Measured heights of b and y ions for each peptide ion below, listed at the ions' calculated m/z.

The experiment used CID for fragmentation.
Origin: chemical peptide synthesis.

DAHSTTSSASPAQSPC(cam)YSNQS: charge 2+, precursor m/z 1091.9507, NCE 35
324.130 (1) = b3
348.151 (1) = y3
411.162 (1) = b4
435.183 (2) = y4
473.199 (1) = b10 2+
512.210 (2) = b5
557.244 (1) = b12 2+
598.247 (4) = y5
613.258 (4) = b6
621.273 (1) = b13 2+
700.290 (5) = b7
713.316 (1) = b15 2+
758.277 (2) = y6
787.322 (5) = b8
793.331 (1) = b16 2+
855.330 (68) = y7
858.359 (21) = b9
874.863 (1) = b17 2+
918.379 (2) = b18 2+
942.362 (60) = y8
945.391 (82) = b10
975.400 (5) = b19 2+
998.919 (1) = y19 2+
1034.437 (4) = y20 2+
1039.429 (40) = b20 2+
1042.444 (2) = b11
1070.421 (11) = y9
1113.481 (12) = b12
1141.458 (2) = y10
1238.511 (100) = y11
1241.539 (67) = b13
1325.543 (39) = y12
1328.571 (59) = b14
1396.580 (5) = y13
1425.624 (1) = b15
1483.612 (7) = y14
1570.644 (5) = y15
1585.655 (5) = b16
1671.692 (2) = y16
1748.718 (10) = b17
1772.739 (1) = y17
1835.750 (4) = b18
1859.771 (1) = y18
1949.793 (2) = b19

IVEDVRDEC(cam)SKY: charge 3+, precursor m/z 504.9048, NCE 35
182.081 (12) = y1
199.108 (1) = y3 2+
213.160 (14) = b2
279.123 (1) = y4 2+
310.176 (2) = y2
342.202 (2) = b3
356.703 (1) = b6 2+
397.208 (8) = y3
401.158 (1) = y6 2+
414.217 (14) = b7 2+
457.229 (6) = b4
478.738 (3) = b8 2+
479.208 (3) = y7 2+
528.743 (24) = y8 2+
556.298 (2) = b5
557.239 (1) = y4
586.256 (9) = y9 2+
602.269 (2) = b10 2+
650.777 (100) = y10 2+
666.317 (15) = b11 2+
686.281 (1) = y5
700.312 (27) = y11 2+
712.399 (1) = b6
801.308 (1) = y6
827.426 (6) = b7
956.468 (1) = b8
1056.478 (1) = y8
1116.499 (1) = b9
1203.531 (1) = b10

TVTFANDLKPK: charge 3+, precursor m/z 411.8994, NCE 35
147.113 (1) = y1
201.123 (8) = b2
243.176 (2) = y4 2+
244.166 (1) = y2
300.689 (1) = y5 2+
302.171 (1) = b3
357.711 (1) = y6 2+
372.261 (1) = y3
393.229 (2) = y7 2+
449.239 (1) = b4
466.764 (3) = y8 2+
485.345 (1) = y4
495.766 (1) = b9 2+
517.287 (100) = y9 2+
520.277 (1) = b5
544.293 (1) = b10 2+
566.822 (1) = y10 2+
600.372 (1) = y5
634.320 (1) = b6
714.414 (1) = y6
749.346 (1) = b7
785.452 (1) = y7
932.520 (1) = y8

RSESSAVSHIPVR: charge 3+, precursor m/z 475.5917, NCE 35
175.119 (9) = y1
186.124 (1) = y3 2+
187.095 (1) = b3 2+
242.666 (1) = y4 2+
244.140 (1) = b2
274.127 (1) = b5 2+
274.187 (1) = y2
309.646 (1) = b6 2+
311.195 (16) = y5 2+
354.711 (31) = y6 2+
359.180 (2) = b7 2+
371.240 (100) = y3
373.183 (4) = b3
402.696 (9) = b8 2+
404.245 (7) = y7 2+
439.764 (5) = y8 2+
471.225 (1) = b9 2+
483.280 (1) = y9 2+
484.324 (43) = y4
526.796 (4) = y10 2+
527.767 (46) = b10 2+
547.247 (4) = b5
576.294 (3) = b11 2+
591.317 (3) = y11 2+
618.284 (36) = b6
621.383 (27) = y5
625.828 (8) = b12 2+
634.833 (4) = y12 2+
708.415 (26) = y6
717.353 (30) = b7
804.385 (33) = b8
807.484 (2) = y7
878.521 (1) = y8
941.444 (5) = b9
965.553 (1) = y9
1052.585 (1) = y10
1054.528 (1) = b10

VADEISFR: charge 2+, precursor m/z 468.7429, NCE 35
171.113 (19) = b2
175.119 (2) = y1
261.655 (1) = y4 2+
286.140 (10) = b3
322.187 (10) = y2
326.177 (1) = y5 2+
383.690 (6) = y6 2+
409.219 (55) = y3
415.182 (18) = b4
419.209 (2) = y7 2+
522.303 (35) = y4
528.266 (21) = b5
615.298 (3) = b6
651.346 (17) = y5
762.367 (1) = b7
766.373 (100) = y6
837.410 (17) = y7

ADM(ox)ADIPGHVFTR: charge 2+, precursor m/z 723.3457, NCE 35
276.167 (1) = y2
334.107 (5) = b3
405.144 (2) = b4
407.222 (1) = y7 2+
423.235 (7) = y3
462.698 (1) = b9 2+
463.764 (2) = y8 2+
512.232 (1) = b10 2+
520.171 (12) = b5
521.277 (3) = y9 2+
522.303 (5) = y4
556.796 (1) = y10 2+
585.766 (1) = b11 2+
630.314 (19) = y11 2+
633.255 (19) = b6
636.290 (2) = b12 2+
659.362 (3) = y5
687.827 (4) = y12 2+
716.384 (3) = y6
730.308 (1) = b7
787.329 (1) = b8
813.437 (100) = y7
924.388 (4) = b9
926.521 (15) = y8
1023.456 (6) = b10
1041.548 (7) = y9
1112.585 (4) = y10
1170.525 (2) = b11
1259.620 (1) = y11
1271.573 (2) = b12

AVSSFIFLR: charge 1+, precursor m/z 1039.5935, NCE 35
345.177 (13) = b4
435.271 (73) = y3
492.245 (53) = b5
548.355 (95) = y4
605.329 (64) = b6
695.424 (81) = y5
752.398 (100) = b7
782.456 (94) = y6
865.482 (32) = b8
869.488 (48) = y7
968.556 (9) = y8

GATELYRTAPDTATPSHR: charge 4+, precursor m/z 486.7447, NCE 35
156.593 (1) = y2 2+
166.092 (1) = y4 3+
175.119 (5) = y1
200.109 (1) = y3 2+
223.454 (1) = y6 3+
230.114 (3) = b3
248.635 (54) = y4 2+
257.137 (1) = y7 3+
295.479 (1) = y8 3+
299.159 (19) = y5 2+
312.178 (3) = y2
327.830 (13) = y9 3+
334.677 (3) = y6 2+
359.156 (2) = b4
385.191 (26) = y11 3+
385.201 (26) = y7 2+
396.206 (7) = b7 2+
399.210 (8) = y3
442.715 (5) = y8 2+
446.730 (6) = b8 2+
491.241 (22) = y9 2+
491.580 (22) = y13 3+
496.263 (100) = y4
526.760 (1) = y10 2+
529.274 (26) = y14 3+
572.288 (31) = y15 3+
577.283 (10) = y11 2+
588.288 (2) = b11 2+
597.310 (21) = y5
605.971 (82) = y16 3+
635.304 (1) = b6
638.812 (1) = b12 2+
655.334 (1) = y12 2+
668.347 (3) = y6
674.331 (1) = b13 2+
736.866 (1) = y13 2+
769.395 (4) = y7
773.381 (1) = b15 2+
791.405 (1) = b7
793.408 (1) = y14 2+
816.897 (1) = b16 2+
884.422 (1) = y8
885.426 (1) = b17 2+
892.452 (1) = b8
963.489 (1) = b9
981.475 (1) = y9

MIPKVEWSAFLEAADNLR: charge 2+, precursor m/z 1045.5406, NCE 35
342.185 (1) = b3
402.246 (4) = y3
470.280 (1) = b4
517.273 (2) = y4
560.293 (1) = y10 2+
569.348 (3) = b5
588.310 (3) = y5
595.307 (1) = b10 2+
603.809 (1) = y11 2+
651.849 (1) = b11 2+
659.347 (7) = y6
698.391 (3) = b6
716.371 (1) = b12 2+
761.370 (1) = y13 2+
787.408 (1) = b14 2+
788.390 (6) = y7
874.952 (1) = y15 2+
884.470 (2) = b7
901.474 (10) = y8
901.943 (10) = b16 2+
923.478 (100) = y16 2+
958.485 (1) = b17 2+
971.502 (3) = b8
980.020 (1) = y17 2+
1048.542 (2) = y9
1119.579 (7) = y10
1189.607 (2) = b10
1206.611 (11) = y11
1302.692 (3) = b11
1392.691 (10) = y12
1431.734 (3) = b12
1502.771 (1) = b13
1521.733 (12) = y13
1573.808 (1) = b14
1620.802 (5) = y14
1688.835 (2) = b15
1748.897 (1) = y15
1802.878 (1) = b16
1845.949 (1) = y16
1915.962 (1) = b17
1959.033 (1) = y17

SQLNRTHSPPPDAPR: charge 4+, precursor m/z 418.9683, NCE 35
136.589 (4) = y2 2+
172.108 (6) = y3 2+
175.119 (5) = y1
216.098 (13) = b2
229.622 (1) = y4 2+
272.172 (67) = y2
278.148 (7) = y5 2+
300.167 (1) = b5 2+
326.674 (4) = y6 2+
329.182 (3) = b3
343.209 (64) = y3
350.690 (1) = b6 2+
358.849 (10) = y10 3+
373.528 (1) = b10 3+
375.201 (8) = y7 2+
405.879 (30) = b11 3+
418.717 (1) = y8 2+
419.220 (1) = b7 2+
443.225 (5) = b4
448.897 (7) = y12 3+
458.236 (100) = y4
462.736 (16) = b8 2+
486.592 (44) = y13 3+
487.246 (16) = y9 2+
500.251 (6) = b14 3+
511.262 (93) = b9 2+
529.278 (14) = y14 3+
555.289 (66) = y5
559.789 (64) = b10 2+
599.326 (2) = b5
608.315 (1) = b11 2+
652.341 (2) = y6
665.829 (99) = b12 2+
700.374 (1) = b6
701.347 (10) = b13 2+
729.384 (1) = y13 2+
749.394 (1) = y7
793.413 (1) = y14 2+
836.426 (1) = y8
837.433 (1) = b7
924.465 (1) = b8

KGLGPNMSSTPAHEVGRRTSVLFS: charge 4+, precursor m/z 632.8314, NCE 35
186.124 (1) = b2
227.145 (1) = b5 2+
253.118 (1) = y2
284.166 (1) = b6 2+
299.208 (1) = b3
322.522 (1) = y8 3+
349.686 (2) = b7 2+
356.229 (2) = b4
366.202 (1) = y3
393.202 (4) = b8 2+
405.229 (1) = y7 2+
417.567 (1) = y11 3+
453.282 (1) = b5
463.253 (2) = y12 3+
465.271 (1) = y4
469.894 (4) = b14 3+
483.280 (1) = y8 2+
486.932 (2) = y13 3+
487.242 (2) = b10 2+
519.283 (22) = y14 3+
535.769 (2) = b11 2+
552.303 (2) = y5
552.965 (7) = y15 3+
561.325 (4) = y10 2+
567.325 (14) = b6
571.287 (4) = b12 2+
573.958 (3) = b17 3+
581.976 (3) = y16 3+
610.987 (9) = y17 3+
625.846 (2) = y11 2+
653.350 (1) = y6
654.667 (1) = y18 3+
688.685 (1) = b20 3+
692.681 (1) = y19 3+
694.376 (7) = y12 2+
698.365 (10) = b7
704.338 (2) = b14 2+
725.032 (3) = y20 3+
729.894 (8) = y13 2+
744.039 (6) = y21 3+
753.872 (6) = b15 2+
759.402 (18) = b22 3+
778.421 (100) = y14 2+
782.383 (3) = b16 2+
785.397 (8) = b8
800.741 (13) = y23 3+
808.425 (19) = b23 3+
809.452 (14) = y7
828.944 (18) = y15 2+
860.433 (2) = b17 2+
872.429 (38) = b9
872.460 (38) = y16 2+
915.977 (27) = y17 2+
938.484 (1) = b18 2+
973.477 (5) = b10
981.497 (3) = y18 2+
1022.574 (1) = y9
1032.524 (1) = b20 2+
1038.518 (1) = y19 2+
1070.530 (1) = b11
1087.045 (1) = y20 2+
1115.555 (1) = y21 2+
1138.600 (1) = b22 2+
1141.567 (1) = b12
1200.608 (1) = y23 2+
1278.626 (1) = b13
1387.744 (1) = y12
1407.669 (1) = b14
1555.834 (1) = y14

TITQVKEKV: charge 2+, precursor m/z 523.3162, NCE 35
215.139 (23) = b2
246.181 (9) = y2
252.163 (7) = y4 2+
316.187 (10) = b3
375.224 (3) = y3
400.729 (3) = b7 2+
416.250 (85) = y7 2+
444.245 (8) = b4
472.792 (4) = y8 2+
503.319 (21) = y4
543.314 (7) = b5
602.387 (19) = y5
671.409 (4) = b6
730.446 (14) = y6
800.451 (31) = b7
831.493 (100) = y7
928.546 (8) = b8

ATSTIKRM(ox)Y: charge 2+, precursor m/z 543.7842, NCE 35
173.092 (9) = b2
182.081 (1) = y1
260.124 (1) = b3
307.160 (2) = y4 2+
329.117 (6) = y2
361.172 (5) = b4
363.702 (4) = y5 2+
379.730 (7) = b7 2+
414.226 (23) = y6 2+
453.247 (29) = b8 2+
457.742 (100) = y7 2+
474.256 (7) = b5
485.218 (45) = y3
508.266 (35) = y8 2+
602.351 (1) = b6
613.313 (62) = y4
726.397 (26) = y5
758.452 (13) = b7
827.444 (15) = y6
905.487 (1) = b8
914.476 (22) = y7
1015.524 (1) = y8